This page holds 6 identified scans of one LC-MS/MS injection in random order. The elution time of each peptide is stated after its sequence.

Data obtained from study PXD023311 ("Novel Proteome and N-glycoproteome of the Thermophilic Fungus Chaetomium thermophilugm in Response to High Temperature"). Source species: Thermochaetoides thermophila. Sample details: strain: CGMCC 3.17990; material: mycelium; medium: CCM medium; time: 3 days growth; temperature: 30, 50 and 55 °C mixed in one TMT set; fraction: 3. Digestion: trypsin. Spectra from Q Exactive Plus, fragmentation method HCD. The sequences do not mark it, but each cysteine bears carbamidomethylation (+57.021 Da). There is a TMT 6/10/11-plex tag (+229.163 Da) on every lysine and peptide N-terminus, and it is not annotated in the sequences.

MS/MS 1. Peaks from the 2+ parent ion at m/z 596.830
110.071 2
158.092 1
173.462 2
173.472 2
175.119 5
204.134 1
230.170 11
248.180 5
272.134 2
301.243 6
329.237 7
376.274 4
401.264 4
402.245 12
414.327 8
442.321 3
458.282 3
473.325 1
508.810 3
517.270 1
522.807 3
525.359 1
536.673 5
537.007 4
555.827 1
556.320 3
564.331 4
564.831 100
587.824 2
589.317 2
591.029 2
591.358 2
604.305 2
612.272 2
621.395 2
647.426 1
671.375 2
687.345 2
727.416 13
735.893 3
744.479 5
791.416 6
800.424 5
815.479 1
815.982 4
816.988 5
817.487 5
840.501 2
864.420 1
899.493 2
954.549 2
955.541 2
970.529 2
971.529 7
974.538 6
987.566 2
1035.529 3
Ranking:
1) VIM[Oxidation]SDINR (prob. 99%)
Peak labels: {"175.119": "y1", "402.245": "y3", "517.270": "y4", "604.305": "y5", "864.420": "y7", "329.237": "b1", "442.321": "b2", "791.416": "b5", "158.092": "y1-NH3", "272.134": "y2-NH3", "687.345": "y6-CH4SO", "800.424": "y7-CH4SO", "525.359": "b3-CH4SO", "727.416": "b5-CH4SO", "840.501": "b6-CH4SO", "954.549": "b7-CH4SO", "301.243": "a1", "414.327": "a2", "564.831": "precursor-CH4SO 2+", "587.824": "precursor-H2O 2+", "230.170": "whole tag"}
Retention time: 13.3 min

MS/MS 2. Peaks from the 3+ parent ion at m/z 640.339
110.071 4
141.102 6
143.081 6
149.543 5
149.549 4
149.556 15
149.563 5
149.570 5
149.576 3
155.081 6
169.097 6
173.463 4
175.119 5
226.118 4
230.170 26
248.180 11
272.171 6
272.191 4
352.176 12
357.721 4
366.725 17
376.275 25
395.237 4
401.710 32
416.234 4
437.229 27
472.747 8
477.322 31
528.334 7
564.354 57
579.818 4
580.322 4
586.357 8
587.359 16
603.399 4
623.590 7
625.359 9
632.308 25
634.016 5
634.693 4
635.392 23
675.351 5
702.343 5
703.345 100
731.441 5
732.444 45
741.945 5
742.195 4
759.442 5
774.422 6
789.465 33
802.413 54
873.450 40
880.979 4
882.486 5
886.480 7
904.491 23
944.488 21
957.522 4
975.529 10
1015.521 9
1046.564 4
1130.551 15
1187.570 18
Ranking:
1) ADSEAVAAADGPASTK (prob. 99%)
Peak labels: {"376.275": "y1", "477.322": "y2", "564.354": "y3", "635.392": "y4", "732.444": "y5", "366.725": "y5 2+", "789.465": "y6", "395.237": "y6 2+", "904.491": "y7", "975.529": "y8", "1046.564": "y9", "416.234": "b2", "632.308": "b4", "703.345": "b5", "802.413": "b6", "873.450": "b7", "944.488": "b8", "1015.521": "b9", "1130.551": "b10", "1187.570": "b11", "357.721": "y5-H2O 2+", "886.480": "y7-H2O", "957.522": "y8-H2O", "675.351": "a5", "774.422": "a6", "141.102": "internal-PA-CO", "143.081": "internal-AA", "155.081": "internal-GP", "169.097": "internal-PA", "226.118": "internal-GPA", "230.170": "whole tag"}
Retention time: 14.0 min

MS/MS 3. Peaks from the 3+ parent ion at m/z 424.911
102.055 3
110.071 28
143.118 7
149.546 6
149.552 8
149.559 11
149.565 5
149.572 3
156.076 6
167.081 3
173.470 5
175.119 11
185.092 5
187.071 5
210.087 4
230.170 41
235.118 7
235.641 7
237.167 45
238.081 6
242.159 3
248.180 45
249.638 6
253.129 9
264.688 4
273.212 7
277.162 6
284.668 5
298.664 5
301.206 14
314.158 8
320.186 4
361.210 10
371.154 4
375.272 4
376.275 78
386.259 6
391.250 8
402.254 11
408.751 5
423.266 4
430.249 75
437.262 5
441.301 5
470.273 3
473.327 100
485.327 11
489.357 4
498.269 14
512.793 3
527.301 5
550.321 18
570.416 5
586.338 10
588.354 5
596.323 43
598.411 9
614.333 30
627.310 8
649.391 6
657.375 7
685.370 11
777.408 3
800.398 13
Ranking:
1) AEPSADPK (prob. 99%)
Peak labels: {"376.275": "y1", "473.327": "y2", "237.167": "y2 2+", "588.354": "y3", "301.206": "b1", "430.249": "b2", "527.301": "b3", "614.333": "b4", "685.370": "b5", "800.398": "b6", "596.323": "b4-H2O", "273.212": "a1", "402.254": "a2", "586.338": "a4", "657.375": "a5", "167.081": "internal-PS-H2O", "185.092": "internal-PS", "187.071": "internal-AD", "371.154": "internal-PSAD", "102.055": "imm E", "230.170": "whole tag"}
Retention time: 9.9 min

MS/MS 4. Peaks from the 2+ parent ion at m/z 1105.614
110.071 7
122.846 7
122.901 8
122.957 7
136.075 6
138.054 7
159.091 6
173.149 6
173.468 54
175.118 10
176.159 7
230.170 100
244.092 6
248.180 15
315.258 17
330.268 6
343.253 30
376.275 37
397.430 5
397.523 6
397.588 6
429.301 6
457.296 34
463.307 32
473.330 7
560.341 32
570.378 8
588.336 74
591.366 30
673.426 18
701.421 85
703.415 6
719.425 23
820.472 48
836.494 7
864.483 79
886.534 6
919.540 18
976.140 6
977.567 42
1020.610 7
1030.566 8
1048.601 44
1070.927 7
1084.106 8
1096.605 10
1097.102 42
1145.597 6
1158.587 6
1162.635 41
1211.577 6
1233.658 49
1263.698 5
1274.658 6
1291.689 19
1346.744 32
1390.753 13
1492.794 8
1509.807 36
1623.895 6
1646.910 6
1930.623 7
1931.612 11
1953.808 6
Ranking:
1) LNMIYLANEVTQQSK (prob. 99%)
Peak labels: {"376.275": "y1", "463.307": "y2", "591.366": "y3", "719.425": "y4", "820.472": "y5", "919.540": "y6", "1233.658": "y9", "1346.744": "y10", "1509.807": "y11", "343.253": "b1", "457.296": "b2", "588.336": "b3", "701.421": "b4", "864.483": "b5", "977.567": "b6", "1048.601": "b7", "1291.689": "b9", "1390.753": "b10", "1030.566": "y7-H2O", "1145.597": "y8-NH3", "1492.794": "y11-NH3", "1274.658": "b9-NH3", "315.258": "a1", "429.301": "a2", "560.341": "a3", "673.426": "a4", "836.494": "a5", "1020.610": "a7", "1263.698": "a9", "1096.605": "precursor-H2O 2+", "1097.102": "precursor-NH3 2+", "244.092": "internal-NE", "136.075": "imm Y", "230.170": "whole tag"}
Retention time: 33.1 min

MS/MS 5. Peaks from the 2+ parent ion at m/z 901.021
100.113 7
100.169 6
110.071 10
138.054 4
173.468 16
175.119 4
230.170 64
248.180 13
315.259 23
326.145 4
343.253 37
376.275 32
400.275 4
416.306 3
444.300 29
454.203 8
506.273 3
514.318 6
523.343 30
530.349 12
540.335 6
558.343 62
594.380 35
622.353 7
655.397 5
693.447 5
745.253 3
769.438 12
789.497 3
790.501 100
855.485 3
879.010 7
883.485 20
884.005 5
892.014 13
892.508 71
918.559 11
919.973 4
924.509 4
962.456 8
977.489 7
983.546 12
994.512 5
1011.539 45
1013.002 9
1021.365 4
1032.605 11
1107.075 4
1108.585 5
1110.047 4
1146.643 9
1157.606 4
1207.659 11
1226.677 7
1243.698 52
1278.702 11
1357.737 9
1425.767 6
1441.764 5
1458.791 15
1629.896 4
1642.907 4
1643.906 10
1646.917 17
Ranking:
1) ITNPNNQPVAFK (prob. 99%)
Peak labels: {"376.275": "y1", "523.343": "y2", "594.380": "y3", "693.447": "y4", "790.501": "y5", "918.559": "y6", "1032.605": "y7", "1146.643": "y8", "1243.698": "y9", "622.353": "y9 2+", "1357.737": "y10", "1458.791": "y11", "343.253": "b1", "444.300": "b2", "558.343": "b3", "655.397": "b4", "769.438": "b5", "883.485": "b6", "1011.539": "b7", "1108.585": "b8", "1207.659": "b9", "1278.702": "b10", "1425.767": "b11", "1226.677": "y9-NH3", "1441.764": "y11-NH3", "540.335": "b3-H2O", "994.512": "b7-NH3", "315.259": "a1", "416.306": "a2", "530.349": "a3", "855.485": "a6", "983.546": "a7", "892.014": "precursor-H2O 2+", "892.508": "precursor-NH3 2+", "326.145": "internal-NPN", "454.203": "internal-PNNQ", "230.170": "whole tag"}
Retention time: 20.2 min

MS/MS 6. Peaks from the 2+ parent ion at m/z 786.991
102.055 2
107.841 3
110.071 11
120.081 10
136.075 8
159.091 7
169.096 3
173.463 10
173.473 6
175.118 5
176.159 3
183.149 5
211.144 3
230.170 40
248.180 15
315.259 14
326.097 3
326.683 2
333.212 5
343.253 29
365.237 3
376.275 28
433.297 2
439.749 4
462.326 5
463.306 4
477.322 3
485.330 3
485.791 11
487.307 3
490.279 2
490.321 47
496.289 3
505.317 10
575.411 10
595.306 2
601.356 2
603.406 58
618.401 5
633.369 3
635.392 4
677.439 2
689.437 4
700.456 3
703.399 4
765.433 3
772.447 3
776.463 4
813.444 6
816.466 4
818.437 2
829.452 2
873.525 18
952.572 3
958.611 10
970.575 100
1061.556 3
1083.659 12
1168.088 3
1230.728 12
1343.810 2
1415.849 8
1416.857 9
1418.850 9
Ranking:
1) IFLPPSALEK (prob. 99%)
Peak labels: {"376.275": "y1", "505.317": "y2", "618.401": "y3", "689.437": "y4", "776.463": "y5", "873.525": "y6", "970.575": "y7", "485.791": "y7 2+", "1083.659": "y8", "1230.728": "y9", "343.253": "b1", "490.321": "b2", "603.406": "b3", "700.456": "b4", "487.307": "y2-H2O", "952.572": "y7-H2O", "315.259": "a1", "462.326": "a2", "575.411": "a3", "183.149": "internal-LP-CO", "211.144": "internal-LP", "595.306": "internal-PPSALE", "102.055": "imm E", "120.081": "imm F", "230.170": "whole tag"}
Retention time: 30.9 min